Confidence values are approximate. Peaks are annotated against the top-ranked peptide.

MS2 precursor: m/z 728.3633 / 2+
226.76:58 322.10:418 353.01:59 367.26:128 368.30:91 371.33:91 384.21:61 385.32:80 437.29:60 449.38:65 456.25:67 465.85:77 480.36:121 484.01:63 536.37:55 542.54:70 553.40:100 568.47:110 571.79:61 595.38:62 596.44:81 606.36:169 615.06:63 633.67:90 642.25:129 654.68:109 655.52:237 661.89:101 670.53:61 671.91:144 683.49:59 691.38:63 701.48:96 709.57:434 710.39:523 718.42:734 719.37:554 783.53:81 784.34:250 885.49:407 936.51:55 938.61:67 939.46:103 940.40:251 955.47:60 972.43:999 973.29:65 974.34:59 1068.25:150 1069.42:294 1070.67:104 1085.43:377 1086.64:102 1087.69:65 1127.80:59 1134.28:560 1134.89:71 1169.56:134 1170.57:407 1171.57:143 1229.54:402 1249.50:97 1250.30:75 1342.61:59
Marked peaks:
mz,ion
322.10,y2
371.33,b4
437.29,y3
456.25,a5
553.40,b6-H2O
568.47,y4
606.36,y11-H2O²⁺
655.52,y5
671.91,y12²⁺
783.53,b8-H2O
784.34,y6
885.49,y7
955.47,y8-NH3
972.43,y8
973.29,y8 iso1
1085.43,y9
1134.28,b11
1229.54,y11
1342.61,y12
Proposed peptides:
1) LLGSLSTESMDFR (near certain)
Modifications: none; Elemental formula: C62H102N16O22S; Theoretical neutral mass: 1454.7075 Da; Intensity explained: 42%; Cleavages seen: 10 of 12; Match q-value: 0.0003; Measured neutral mass: 1454.712 Da

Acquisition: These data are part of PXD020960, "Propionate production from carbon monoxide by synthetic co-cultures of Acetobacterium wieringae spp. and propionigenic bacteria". Organisms in this study: Acetobacterium wieringae and Anaerotignum neopropionicum DSM 3847. Experimental condition: strain: Acetobacterium wieringae strain JM + Anaerotignum neopropionicum DSM 3847; material: cell pellet; treatment: carbon monoxide with 20 mM acetate; medium: basal medium with 1 mM formate, 0.1 g/L yeast extract, 20 mM acetate, CO/N2/CO2 (50:30:20) headspace; time: day 4; extract: SDS lysate, in-gel trypsin digest; fraction: gel slice 1. Enzyme: trypsin. MS/MS on LTQ Orbitrap, fragmentation by CID. Fragment masses are of low resolution, good to about 0.5 m/z.